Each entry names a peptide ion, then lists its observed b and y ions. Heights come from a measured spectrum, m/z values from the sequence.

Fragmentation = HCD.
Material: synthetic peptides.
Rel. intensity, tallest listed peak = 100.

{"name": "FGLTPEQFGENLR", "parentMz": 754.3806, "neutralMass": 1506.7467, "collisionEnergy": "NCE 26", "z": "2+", "MZ": [1089.532, 545.270, 419.229, 595.794, 318.181, 1190.580, 735.378, 588.310, 863.437, 205.097, 992.480, 175.119, 652.336, 773.383, 920.451, 531.289, 645.324, 680.846], "ab": [100, 39, 28, 27, 15, 11, 10, 9, 7, 6, 4, 2, 2, 2, 2, 1, 1, 1], "annotation": ["y9", "y9^2", "b4", "y10^2", "b3", "y10", "y6", "y5", "y7", "b2", "y8", "y1", "y11^2", "b7", "b8", "y4", "b6", "y12^2"]}

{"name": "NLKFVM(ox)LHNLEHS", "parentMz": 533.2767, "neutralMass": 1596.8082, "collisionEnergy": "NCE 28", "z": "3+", "MZ": [685.848, 621.800, 678.361, 228.134, 243.109, 599.278, 548.266, 106.050, 500.276, 368.672, 736.337, 557.297, 742.390, 503.298, 613.839, 485.235, 372.151, 375.204, 425.214, 602.366, 849.421, 862.486, 356.229, 746.890, 749.401, 996.457, 999.544, 1095.525], "ab": [100, 76, 52, 25, 25, 22, 19, 15, 14, 13, 13, 11, 8, 7, 7, 6, 5, 4, 4, 4, 4, 4, 3, 3, 3, 2, 1, 1], "annotation": ["y11^2", "y10^2", "b11^2", "b2", "y2", "y5", "y9^2", "y1", "b8^2", "y6^2", "y6", "b9^2", "y12^2", "b4", "b10^2", "y4", "y3", "b6^2", "y7^2", "b5", "y7", "b7", "b3", "b12^2", "b6", "y8", "b8", "y9"]}

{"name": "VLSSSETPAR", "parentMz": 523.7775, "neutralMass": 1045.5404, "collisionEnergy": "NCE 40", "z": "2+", "MZ": [834.395, 444.257, 213.160, 747.363, 660.331, 343.209, 947.479, 175.119, 573.299, 300.192], "ab": [100, 22, 21, 21, 16, 12, 11, 9, 8, 2], "annotation": ["y8", "y4", "b2", "y7", "y6", "y3", "y9", "y1", "y5", "b3"]}

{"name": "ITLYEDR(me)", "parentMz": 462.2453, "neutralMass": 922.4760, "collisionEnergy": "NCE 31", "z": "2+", "MZ": [709.352, 596.267, 810.399, 215.139, 433.204, 189.135, 304.162, 355.179, 298.637], "ab": [100, 71, 63, 30, 22, 21, 16, 2, 1], "annotation": ["y5", "y4", "y6", "b2", "y3", "y1", "y2", "y5^2", "y4^2"]}

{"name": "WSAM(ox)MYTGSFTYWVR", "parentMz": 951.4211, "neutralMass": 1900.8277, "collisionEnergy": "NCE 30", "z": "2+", "MZ": [1116.547, 1279.611, 1015.500, 175.119, 460.267, 724.378, 871.446, 345.156, 958.478, 274.119, 623.330, 274.187, 1410.651, 1557.687], "ab": [100, 86, 74, 23, 20, 20, 19, 16, 15, 13, 13, 7, 6, 5], "annotation": ["y9", "y10", "y8", "y1", "y3", "y5", "y6", "b3", "y7", "b2", "y4", "y2", "y11", "y12"]}

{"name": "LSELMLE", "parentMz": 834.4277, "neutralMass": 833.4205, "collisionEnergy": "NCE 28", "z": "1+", "MZ": [330.166, 443.250, 574.291, 261.145, 687.375, 392.185], "ab": [100, 45, 45, 14, 12, 9], "annotation": ["b3", "b4", "b5", "y2", "b6", "y3"]}

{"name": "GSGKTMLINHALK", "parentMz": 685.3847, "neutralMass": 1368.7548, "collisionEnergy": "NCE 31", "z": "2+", "MZ": [1040.592, 555.790, 939.544, 695.420, 582.336, 808.504, 147.113, 520.271, 612.332, 613.358, 260.197, 330.177, 331.234, 431.225, 468.293, 562.265, 675.349, 788.433, 902.476, 1110.572, 584.847], "ab": [100, 56, 56, 39, 33, 33, 28, 28, 22, 22, 17, 17, 17, 17, 17, 17, 17, 11, 11, 11, 6], "annotation": ["y9", "b11^2", "y8", "y6", "y5", "y7", "y1", "b10^2", "b12^2", "y11^2", "y2", "b4", "y3", "b5", "y4", "b6", "b7", "b8", "b9", "b11", "y10^2"]}

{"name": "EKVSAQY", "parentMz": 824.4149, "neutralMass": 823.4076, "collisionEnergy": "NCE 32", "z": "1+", "MZ": [357.213, 258.145, 310.140, 643.341, 515.282, 444.245, 381.177, 468.209, 567.277, 695.372], "ab": [100, 52, 44, 40, 36, 25, 18, 11, 10, 9], "annotation": ["b3", "b2", "y2", "b6", "b5", "b4", "y3", "y4", "y5", "y6"]}

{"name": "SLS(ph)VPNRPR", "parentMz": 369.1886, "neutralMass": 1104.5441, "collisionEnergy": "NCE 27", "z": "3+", "MZ": [320.188, 369.722, 639.369, 175.119, 201.123, 272.172, 453.221, 542.316, 271.662, 368.122, 428.273], "ab": [100, 49, 15, 13, 13, 8, 7, 4, 1, 1, 1], "annotation": ["y5^2", "y6^2", "y5", "y1", "b2", "y2", "y7^2", "y4", "y4^2", "b3", "y3"]}